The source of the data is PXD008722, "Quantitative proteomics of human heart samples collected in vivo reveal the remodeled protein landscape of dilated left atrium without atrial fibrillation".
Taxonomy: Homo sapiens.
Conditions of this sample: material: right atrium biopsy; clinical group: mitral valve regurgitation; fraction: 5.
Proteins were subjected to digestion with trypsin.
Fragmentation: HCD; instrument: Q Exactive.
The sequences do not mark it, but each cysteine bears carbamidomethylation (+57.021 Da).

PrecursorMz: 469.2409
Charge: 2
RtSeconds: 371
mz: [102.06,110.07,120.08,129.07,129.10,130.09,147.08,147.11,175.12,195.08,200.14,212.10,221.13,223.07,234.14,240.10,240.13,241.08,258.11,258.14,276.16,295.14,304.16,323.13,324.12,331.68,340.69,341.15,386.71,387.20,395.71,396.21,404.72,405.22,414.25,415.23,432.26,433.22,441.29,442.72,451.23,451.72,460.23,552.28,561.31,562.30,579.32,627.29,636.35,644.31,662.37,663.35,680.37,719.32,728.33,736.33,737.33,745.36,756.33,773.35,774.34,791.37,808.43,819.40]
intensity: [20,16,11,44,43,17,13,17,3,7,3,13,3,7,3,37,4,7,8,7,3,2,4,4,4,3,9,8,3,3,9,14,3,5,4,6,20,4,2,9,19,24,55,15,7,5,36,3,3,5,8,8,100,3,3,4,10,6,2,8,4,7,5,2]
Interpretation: EQTFREK, very high
Modified residues: none
Theoretical neutral mass: 936.4665 Da
Matched intensity: 67%
Observed mass: 936.467 Da
Ions assigned: 102.06 -> a1 | 120.08 -> imm(F) | 129.10 -> y1-18 | 130.09 -> y1-17 | 147.11 -> y1 | 240.10 -> b2-18 | 241.08 -> b2-17 | 258.11 -> b2 | 258.14 -> y2-18 | 276.16 -> y2 | 331.68 -> y5-18^2+ | 340.69 -> y5^2+ | 341.15 -> b3-18 | 395.71 -> y6-18^2+ | 396.21 -> y6-17^2+ | 404.72 -> y6^2+ | 405.22 -> internal-TFR | 414.25 -> y3-18 | 415.23 -> y3-17 | 432.26 -> y3 | 433.22 -> internal-FRE | 460.23 -> precursor-18^2+ | 561.31 -> y4-18 | 562.30 -> y4-17 | 579.32 -> y4 | 644.31 -> b5-18 | 662.37 -> y5-18 | 663.35 -> y5-17 | 680.37 -> y5 | 773.35 -> b6-18 | 774.34 -> b6-17 | 791.37 -> b6 | 808.43 -> y6